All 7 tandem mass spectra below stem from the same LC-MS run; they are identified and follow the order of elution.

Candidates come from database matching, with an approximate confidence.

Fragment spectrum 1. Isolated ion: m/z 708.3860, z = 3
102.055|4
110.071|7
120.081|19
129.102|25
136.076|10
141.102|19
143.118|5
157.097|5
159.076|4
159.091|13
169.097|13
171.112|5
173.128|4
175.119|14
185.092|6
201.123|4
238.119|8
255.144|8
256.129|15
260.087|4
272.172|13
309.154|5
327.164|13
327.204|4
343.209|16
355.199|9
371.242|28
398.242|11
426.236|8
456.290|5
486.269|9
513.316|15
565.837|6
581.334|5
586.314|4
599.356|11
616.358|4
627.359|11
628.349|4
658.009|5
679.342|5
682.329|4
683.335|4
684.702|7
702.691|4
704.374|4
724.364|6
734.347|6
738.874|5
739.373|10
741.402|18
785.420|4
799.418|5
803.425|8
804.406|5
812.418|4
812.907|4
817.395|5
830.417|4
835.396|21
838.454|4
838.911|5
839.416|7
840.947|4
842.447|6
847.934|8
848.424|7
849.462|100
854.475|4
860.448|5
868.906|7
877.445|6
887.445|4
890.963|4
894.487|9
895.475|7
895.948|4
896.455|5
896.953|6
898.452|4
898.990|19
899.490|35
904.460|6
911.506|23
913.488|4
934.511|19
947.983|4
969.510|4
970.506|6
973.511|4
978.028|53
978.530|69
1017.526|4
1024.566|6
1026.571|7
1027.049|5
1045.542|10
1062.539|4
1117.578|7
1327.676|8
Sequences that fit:
1. APSAVPLRVDFAGGWLDVPR (confident)
Modifications: none; Elemental formula: C98H151N27O26
Ions assigned:
120.08	imm F
141.10	a2
143.12	int(AV-CO)
157.10	int(PS-CO)
159.08	int(SA)
159.09	imm W
169.10	b2
171.11	int(AV)
175.12	y1
185.09	int(PS)
238.12	b3-H2O
255.14	y2-NH3
256.13	b3
272.17	y2
309.15	b4-H2O
327.16	b4
355.20	int(PSAV)
371.24	y3
398.24	a5
426.24	b5
486.27	y4
581.33	y5-H2O
599.36	y5
684.70	y19³⁺
785.42	y6
840.95	y15-NH3²⁺
842.45	y7
849.46	y15²⁺
898.99	y16²⁺
899.49	y8
934.51	y17²⁺
969.51	y18-NH3²⁺
970.51	y9
978.03	y18²⁺
978.53	y18²⁺ iso1
1026.57	y19²⁺
1117.58	y10

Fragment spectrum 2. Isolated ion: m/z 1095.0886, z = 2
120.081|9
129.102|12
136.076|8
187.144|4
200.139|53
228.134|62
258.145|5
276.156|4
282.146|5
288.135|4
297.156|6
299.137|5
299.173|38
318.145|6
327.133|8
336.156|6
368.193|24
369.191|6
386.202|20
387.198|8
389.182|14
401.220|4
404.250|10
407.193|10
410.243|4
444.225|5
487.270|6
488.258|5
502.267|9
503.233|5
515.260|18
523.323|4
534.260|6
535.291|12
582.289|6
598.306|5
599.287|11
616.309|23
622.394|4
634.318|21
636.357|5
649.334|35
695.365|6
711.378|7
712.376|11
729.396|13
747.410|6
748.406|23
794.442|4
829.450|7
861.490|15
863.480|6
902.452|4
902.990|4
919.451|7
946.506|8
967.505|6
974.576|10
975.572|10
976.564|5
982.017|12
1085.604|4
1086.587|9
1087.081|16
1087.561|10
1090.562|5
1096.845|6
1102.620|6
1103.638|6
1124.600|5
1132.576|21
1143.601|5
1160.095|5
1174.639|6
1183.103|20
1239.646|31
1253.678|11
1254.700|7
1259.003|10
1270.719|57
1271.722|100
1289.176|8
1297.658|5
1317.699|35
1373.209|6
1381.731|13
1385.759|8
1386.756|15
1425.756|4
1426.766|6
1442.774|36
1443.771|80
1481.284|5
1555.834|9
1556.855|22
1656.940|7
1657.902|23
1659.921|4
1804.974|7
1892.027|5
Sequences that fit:
1. NIASFTIGDPAQLLVNMKEK (confident)
Modifications: none; Elemental formula: C97H161N25O30S
Ions assigned:
120.08	imm F
129.10	y1-H2O
200.14	a2
228.13	b2
258.15	y2-H2O
276.16	y2
282.15	b3-NH3
297.16	int(PAQ)
299.17	b3
318.15	int(SFT-H2O)
336.16	int(SFT)
368.19	b4-H2O
386.20	b4
389.18	int(MKE)
404.25	y3
407.19	int(ASFT)
410.24	int(PAQL)
515.26	b5-H2O
523.32	int(PAQLL)
535.29	y4
616.31	b6-H2O
622.39	int(PAQLLV)
634.32	b6
649.33	y5
729.40	b7-H2O
747.41	b7
748.41	y6
861.49	y7
919.45	b9
974.58	y8
975.57	y8 iso1
1085.60	y9-NH3
1086.59	parent-NH3²⁺
1087.08	parent-NH3²⁺ iso1
1087.56	b11
1102.62	y9
1253.68	y11-NH3
1270.72	y11
1385.76	y12
1425.76	y13-NH3
1426.77	y13-NH3 iso1
1442.77	y13
1555.83	y14

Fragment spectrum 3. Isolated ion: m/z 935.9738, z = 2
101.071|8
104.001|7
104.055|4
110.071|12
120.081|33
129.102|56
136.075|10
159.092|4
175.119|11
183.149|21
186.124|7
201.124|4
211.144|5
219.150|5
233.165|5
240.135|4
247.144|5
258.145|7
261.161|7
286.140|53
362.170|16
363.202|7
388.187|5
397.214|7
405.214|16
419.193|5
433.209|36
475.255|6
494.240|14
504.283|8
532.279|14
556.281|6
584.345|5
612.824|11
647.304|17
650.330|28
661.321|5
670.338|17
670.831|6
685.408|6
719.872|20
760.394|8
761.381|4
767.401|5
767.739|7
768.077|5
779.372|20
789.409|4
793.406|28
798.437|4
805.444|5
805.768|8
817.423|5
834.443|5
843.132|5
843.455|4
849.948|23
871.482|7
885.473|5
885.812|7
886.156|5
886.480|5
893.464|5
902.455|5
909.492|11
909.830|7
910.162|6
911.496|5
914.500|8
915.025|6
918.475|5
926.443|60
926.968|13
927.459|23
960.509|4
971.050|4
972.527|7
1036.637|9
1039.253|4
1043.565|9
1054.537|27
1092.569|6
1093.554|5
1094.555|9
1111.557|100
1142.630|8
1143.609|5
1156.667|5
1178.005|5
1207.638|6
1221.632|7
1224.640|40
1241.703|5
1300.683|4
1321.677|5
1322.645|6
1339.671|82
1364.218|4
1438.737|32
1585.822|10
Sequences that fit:
1. GDIFVDLGKFEGVMTSR (confident)
Modifications: none; Elemental formula: C83H131N21O26S
Ions assigned:
120.08	imm F
175.12	y1
186.12	int(GK)
219.15	int(FV-CO)
233.17	int(IF-CO)
247.14	int(FV)
258.15	a3
261.16	int(IF)
286.14	b3
362.17	int(FVD)
363.20	y3
405.21	a4
419.19	int(VMTS)
433.21	b4
475.26	int(DIFV)
494.24	y4
504.28	a5
532.28	b5
556.28	y10²⁺
612.82	y11²⁺
647.30	b6
650.33	y6
670.34	y12²⁺
719.87	y13²⁺
760.39	b7
779.37	y7
793.41	y14²⁺
849.95	y15²⁺
926.44	y8
926.97	parent-H2O²⁺
927.46	parent-NH3²⁺
1054.54	y9
1092.57	b10
1093.55	y10-H2O
1111.56	y10
1224.64	y11
1322.65	y12-NH3
1339.67	y12
1438.74	y13

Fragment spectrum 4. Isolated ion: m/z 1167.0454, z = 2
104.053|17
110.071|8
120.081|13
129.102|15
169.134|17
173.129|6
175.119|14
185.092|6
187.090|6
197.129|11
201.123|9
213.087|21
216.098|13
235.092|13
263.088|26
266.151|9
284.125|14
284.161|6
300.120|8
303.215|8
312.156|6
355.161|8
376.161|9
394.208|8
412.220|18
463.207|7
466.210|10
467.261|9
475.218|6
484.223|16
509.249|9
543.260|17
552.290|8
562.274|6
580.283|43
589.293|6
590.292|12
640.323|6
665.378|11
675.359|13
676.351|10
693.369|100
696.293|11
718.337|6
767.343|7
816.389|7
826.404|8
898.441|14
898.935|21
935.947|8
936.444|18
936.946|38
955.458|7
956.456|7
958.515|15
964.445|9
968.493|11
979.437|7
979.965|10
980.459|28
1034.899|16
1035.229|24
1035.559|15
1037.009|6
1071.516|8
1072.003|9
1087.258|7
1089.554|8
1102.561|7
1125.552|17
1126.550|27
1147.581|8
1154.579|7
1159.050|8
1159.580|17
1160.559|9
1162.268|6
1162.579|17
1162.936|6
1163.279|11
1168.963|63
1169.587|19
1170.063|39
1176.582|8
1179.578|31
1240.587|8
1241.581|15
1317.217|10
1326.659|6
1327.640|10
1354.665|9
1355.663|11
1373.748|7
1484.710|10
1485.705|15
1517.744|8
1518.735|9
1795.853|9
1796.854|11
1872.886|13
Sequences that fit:
1. MMISPEQYIDGLEWRYACK (probable)
Modifications: none; Elemental formula: C104H157N25O30S3
Ions assigned:
104.05	imm M
129.10	y1-H2O
235.09	a2
263.09	b2
463.21	b4
466.21	y4-H2O
484.22	y4
640.32	y5
826.40	y6
935.95	y15²⁺
955.46	y7
956.46	y7 iso1
1125.55	y9
1240.59	y10

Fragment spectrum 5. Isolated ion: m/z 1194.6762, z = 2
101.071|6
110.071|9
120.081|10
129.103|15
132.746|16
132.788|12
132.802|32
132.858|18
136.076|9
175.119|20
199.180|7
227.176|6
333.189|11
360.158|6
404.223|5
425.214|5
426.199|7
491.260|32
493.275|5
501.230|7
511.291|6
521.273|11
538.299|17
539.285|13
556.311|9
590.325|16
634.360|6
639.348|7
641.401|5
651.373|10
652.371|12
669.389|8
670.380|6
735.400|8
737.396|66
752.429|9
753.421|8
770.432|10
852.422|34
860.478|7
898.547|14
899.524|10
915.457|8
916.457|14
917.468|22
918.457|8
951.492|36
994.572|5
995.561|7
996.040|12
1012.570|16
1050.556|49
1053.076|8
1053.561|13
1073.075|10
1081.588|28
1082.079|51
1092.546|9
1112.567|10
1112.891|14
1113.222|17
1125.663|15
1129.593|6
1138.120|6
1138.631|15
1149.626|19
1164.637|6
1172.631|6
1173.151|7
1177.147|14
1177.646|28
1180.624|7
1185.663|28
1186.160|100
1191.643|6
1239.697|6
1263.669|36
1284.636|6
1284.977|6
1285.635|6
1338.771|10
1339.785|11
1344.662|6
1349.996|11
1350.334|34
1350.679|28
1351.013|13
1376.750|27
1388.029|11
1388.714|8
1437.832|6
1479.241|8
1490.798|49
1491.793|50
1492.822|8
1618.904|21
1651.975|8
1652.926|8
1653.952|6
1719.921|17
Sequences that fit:
1. LLGNGTLTKNLNVVVDFVSASAR (probable)
Modifications: none; Elemental formula: C105H178N30O33
Ions assigned:
120.08	imm F
175.12	y1
199.18	a2
227.18	b2
333.19	y3
404.22	y4
491.26	y5
538.30	b6-H2O
539.29	b6-NH3
556.31	b6
590.33	y6
641.40	a7
651.37	b7-H2O
652.37	b7-NH3
669.39	b7
737.40	y7
752.43	b8-H2O
753.42	b8-NH3
770.43	b8
852.42	y8
860.48	y16²⁺
898.55	b9
951.49	y9
994.57	b10-H2O
995.56	b10-NH3
996.04	y19²⁺
1012.57	b10
1050.56	y10
1053.08	y20²⁺
1073.08	y21-NH3²⁺
1081.59	y21²⁺
1125.66	b11
1129.59	y22-NH3²⁺
1138.12	y22²⁺
1138.63	y22²⁺ iso1
1149.63	y11
1185.66	parent-H2O²⁺
1186.16	parent-NH3²⁺
1239.70	b12
1263.67	y12
1338.77	b13
1339.79	b13 iso1
1376.75	y13
1437.83	b14
1490.80	y14
1491.79	y14 iso1
1618.90	y15
1719.92	y16

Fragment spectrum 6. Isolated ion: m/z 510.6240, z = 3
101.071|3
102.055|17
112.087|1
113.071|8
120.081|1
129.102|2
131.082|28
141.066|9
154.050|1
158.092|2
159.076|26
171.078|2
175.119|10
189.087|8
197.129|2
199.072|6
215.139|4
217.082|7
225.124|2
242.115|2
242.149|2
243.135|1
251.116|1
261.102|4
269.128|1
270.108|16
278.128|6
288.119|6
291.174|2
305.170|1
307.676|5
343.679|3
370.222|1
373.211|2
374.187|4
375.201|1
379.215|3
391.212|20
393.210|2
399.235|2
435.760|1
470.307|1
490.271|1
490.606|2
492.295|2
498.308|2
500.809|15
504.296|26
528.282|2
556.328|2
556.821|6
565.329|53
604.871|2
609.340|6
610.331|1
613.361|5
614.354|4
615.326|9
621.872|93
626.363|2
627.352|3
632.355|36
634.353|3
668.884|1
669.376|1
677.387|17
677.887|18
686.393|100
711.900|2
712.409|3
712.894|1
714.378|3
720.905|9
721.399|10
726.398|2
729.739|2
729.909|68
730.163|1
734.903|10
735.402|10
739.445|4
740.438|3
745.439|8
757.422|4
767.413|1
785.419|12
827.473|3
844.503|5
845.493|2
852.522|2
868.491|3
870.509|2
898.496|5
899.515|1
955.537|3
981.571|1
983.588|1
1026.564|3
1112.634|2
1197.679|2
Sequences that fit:
1. ASEIERVIQILCR (confident)
Modifications: none; Elemental formula: C65H116N20O20S
Ions assigned:
101.07	imm Q
102.06	imm E
112.09	imm R-NH3
131.08	a2
141.07	b2-H2O
158.09	y1-NH3
159.08	b2
175.12	y1
189.09	int(SE-CO)
199.07	int(SE-H2O)
215.14	int(EI-CO)
217.08	int(SE)
225.12	int(EI-H2O)
242.15	int(IQ)
243.14	int(EI)
261.10	y2-NH3
270.11	b3-H2O
278.13	y2
288.12	b3
343.68	b6²⁺
374.19	y3-NH3
391.21	y3
393.21	b7²⁺
399.24	int(IER)
492.30	y8-NH3²⁺
500.81	y8²⁺
504.30	y4
528.28	int(EIER)
556.33	y9-H2O²⁺
556.82	y9-NH3²⁺
565.33	y9²⁺
613.36	y10-NH3²⁺
615.33	y5-NH3
621.87	y10²⁺
632.36	y5
677.39	y11-H2O²⁺
677.89	y11-H2O²⁺ iso1
686.39	y11²⁺
720.91	y12-H2O²⁺
721.40	y12-NH3²⁺
729.91	y12²⁺
745.44	y6
757.42	a7
785.42	b7
827.47	y7-NH3
844.50	y7
870.51	a8
898.50	b8
983.59	y8-NH3
1026.56	b9
1112.63	y9-NH3

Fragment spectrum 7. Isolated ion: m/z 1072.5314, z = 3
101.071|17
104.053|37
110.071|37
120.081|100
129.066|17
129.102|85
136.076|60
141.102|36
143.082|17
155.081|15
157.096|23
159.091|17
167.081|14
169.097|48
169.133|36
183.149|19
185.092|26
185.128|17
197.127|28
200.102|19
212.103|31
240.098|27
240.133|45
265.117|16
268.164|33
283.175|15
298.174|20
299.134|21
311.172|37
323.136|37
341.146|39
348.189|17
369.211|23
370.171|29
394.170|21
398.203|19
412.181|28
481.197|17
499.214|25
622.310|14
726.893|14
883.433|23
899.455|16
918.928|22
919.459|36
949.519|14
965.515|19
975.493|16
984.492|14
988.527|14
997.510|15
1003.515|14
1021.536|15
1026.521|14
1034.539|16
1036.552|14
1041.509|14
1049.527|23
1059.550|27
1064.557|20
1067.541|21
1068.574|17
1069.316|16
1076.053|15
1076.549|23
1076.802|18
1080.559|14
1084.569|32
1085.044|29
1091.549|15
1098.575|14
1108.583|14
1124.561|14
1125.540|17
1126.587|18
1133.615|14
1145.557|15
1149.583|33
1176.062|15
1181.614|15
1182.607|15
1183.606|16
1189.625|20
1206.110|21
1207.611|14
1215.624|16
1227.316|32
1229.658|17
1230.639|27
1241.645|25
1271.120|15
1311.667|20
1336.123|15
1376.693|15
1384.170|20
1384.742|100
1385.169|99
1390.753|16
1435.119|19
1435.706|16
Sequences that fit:
1. LAYTPMELEAFLAPLTDAGVDIFDCSTRR (probable)
Modifications: none; Elemental formula: C143H223N35O45S2
Ions assigned:
104.05	imm M
120.08	imm F
136.08	imm Y
185.13	b2
348.19	b3
622.31	y5
883.43	y16²⁺
919.46	b8
975.49	y18²⁺
1384.17	y25²⁺

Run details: The sample originates from Akkermansia muciniphila ATCC BAA-835. The sample: strain: MucT (ATCC BAA-835); material: cells; medium: basal medium; treatment: vehicle control; time: 21 h. Proteolytic enzyme: trypsin. Tandem mass spectra were obtained on Orbitrap Exploris 480 by means of HCD fragmentation.